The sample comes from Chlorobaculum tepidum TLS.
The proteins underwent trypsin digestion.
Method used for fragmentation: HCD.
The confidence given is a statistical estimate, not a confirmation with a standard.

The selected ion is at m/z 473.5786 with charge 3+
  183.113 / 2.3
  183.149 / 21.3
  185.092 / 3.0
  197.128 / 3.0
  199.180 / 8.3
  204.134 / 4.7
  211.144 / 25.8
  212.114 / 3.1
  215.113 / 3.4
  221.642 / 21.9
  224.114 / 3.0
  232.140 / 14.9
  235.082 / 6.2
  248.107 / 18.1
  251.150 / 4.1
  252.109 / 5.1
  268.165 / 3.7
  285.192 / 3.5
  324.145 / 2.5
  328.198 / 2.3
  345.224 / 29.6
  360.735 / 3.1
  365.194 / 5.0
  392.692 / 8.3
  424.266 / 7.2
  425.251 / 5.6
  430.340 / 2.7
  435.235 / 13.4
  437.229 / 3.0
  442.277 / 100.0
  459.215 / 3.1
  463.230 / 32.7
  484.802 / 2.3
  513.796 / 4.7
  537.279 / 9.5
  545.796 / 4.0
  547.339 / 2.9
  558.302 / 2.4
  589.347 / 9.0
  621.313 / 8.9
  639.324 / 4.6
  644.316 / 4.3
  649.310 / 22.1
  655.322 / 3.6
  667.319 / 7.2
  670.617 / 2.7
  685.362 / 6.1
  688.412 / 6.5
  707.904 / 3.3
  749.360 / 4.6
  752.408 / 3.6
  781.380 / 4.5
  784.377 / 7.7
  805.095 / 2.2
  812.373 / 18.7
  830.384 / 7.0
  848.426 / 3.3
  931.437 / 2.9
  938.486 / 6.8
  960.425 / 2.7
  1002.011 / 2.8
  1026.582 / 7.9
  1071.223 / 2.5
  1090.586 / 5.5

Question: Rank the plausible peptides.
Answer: ETLHWYFPLGR - 99%

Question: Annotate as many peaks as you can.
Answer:
232.140 → y2+
345.224 → y3+
442.277 → y4+
221.642 → y4++
589.347 → y5+
752.408 → y6+
938.486 → y7+
667.319 → b5+
830.384 → b6+
215.113 → y2-NH3+
328.198 → y3-NH3+
424.266 → y4-H2O+
425.251 → y4-NH3+
463.230 → b4-H2O+
649.310 → b5-H2O+
812.373 → b6-H2O+
639.324 → a5+
183.149 → internal PL-CO
211.144 → internal PL
251.150 → internal LH
268.165 → internal PLG
324.145 → internal HW
437.229 → internal LHW
Probable second peptide in the scan: ILNHPLIPLVHHGM(ox)VGK [z=4] - y2+ 204.134, y6+ 644.316, b6+ 688.412, y7+ 781.380, y10+ 1090.586